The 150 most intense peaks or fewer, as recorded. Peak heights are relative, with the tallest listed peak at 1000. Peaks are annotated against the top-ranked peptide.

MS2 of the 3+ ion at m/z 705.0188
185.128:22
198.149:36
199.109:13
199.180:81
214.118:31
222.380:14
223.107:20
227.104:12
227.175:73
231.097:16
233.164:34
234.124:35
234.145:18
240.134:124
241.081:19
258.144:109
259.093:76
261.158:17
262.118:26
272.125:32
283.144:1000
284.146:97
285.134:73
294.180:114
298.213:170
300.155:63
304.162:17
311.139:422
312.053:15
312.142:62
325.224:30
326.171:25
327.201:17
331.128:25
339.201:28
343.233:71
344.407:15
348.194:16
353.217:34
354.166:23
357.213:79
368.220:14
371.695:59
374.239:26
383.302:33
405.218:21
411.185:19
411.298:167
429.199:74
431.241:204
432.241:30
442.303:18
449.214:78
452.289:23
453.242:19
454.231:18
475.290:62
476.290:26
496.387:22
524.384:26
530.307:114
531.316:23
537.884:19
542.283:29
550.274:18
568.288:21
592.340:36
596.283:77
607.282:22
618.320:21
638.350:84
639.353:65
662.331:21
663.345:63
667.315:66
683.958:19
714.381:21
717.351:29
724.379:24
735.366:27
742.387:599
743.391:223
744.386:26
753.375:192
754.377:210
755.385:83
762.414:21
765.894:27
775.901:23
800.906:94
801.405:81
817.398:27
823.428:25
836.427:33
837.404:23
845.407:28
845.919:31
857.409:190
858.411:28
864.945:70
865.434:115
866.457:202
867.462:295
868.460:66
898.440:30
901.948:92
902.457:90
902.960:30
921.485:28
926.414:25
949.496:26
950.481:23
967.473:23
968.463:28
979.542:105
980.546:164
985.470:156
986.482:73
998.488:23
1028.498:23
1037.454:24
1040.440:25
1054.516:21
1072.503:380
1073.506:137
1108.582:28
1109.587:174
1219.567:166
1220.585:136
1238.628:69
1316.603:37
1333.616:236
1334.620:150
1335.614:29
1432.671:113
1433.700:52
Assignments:
294.180  y2 +FK
431.241  y3 +H
530.307  y4 +V
742.387  y6 +PD
371.695  y6^2+
857.409  y7 +D
985.470  y8 +Q
1072.503  y9 +S
1219.567  y10 +F
1333.616  y11 +N
667.315  y11^2+
1432.671  y12 +V
845.407  y15^2+ +GSI
901.948  y16^2+ +L
311.139  b2 +YF
568.288  b5 +LGS
724.379  y6-18
967.473  y8-18
968.463  y8-17
1054.516  y9-18
1316.603  y11-17
550.274  b5-18
663.345  b6-18
762.414  b7-18
1238.628  b11-18
283.144  a2
214.118  int. VN
233.164  int. FL-28
234.124  int. NF-28
240.134  int. LGS-18
258.144  int. LGS
261.158  int. FL
262.118  int. NF
285.134  int. HF
327.201  int. IVN
357.213  int. GSIV
449.214  int. PDVH
596.283  int. PDVHF
284.146  a2 13C
312.142  b2 13C
432.241  y3 13C
743.391  y6 13C
858.411  y7 13C
902.457  y16^2+ 13C
902.960  y16^2+ 13C2
986.482  y8 13C
1073.506  y9 13C
1334.620  y11 13C
1335.614  y11 13C2
Sequence: YFLGSIVNFSQDPDVHFK, 99%
Theoretical neutral mass: 2112.0316 Da
Precursor error: +1.4 ppm
Taxon: Homo sapiens
Order taken from the database: Y1-F2, G4-S5, P13-D14, F17-K18

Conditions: This one is from Homo sapiens. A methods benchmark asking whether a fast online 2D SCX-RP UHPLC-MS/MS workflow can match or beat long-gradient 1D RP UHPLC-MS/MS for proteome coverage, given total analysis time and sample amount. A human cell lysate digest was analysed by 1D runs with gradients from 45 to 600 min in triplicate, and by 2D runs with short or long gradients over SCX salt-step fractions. Recorded for this sample: material: cell lysate tryptic digest; method: 1D RP UHPLC-MS/MS, 480 min gradient. Dissociation method: HCD.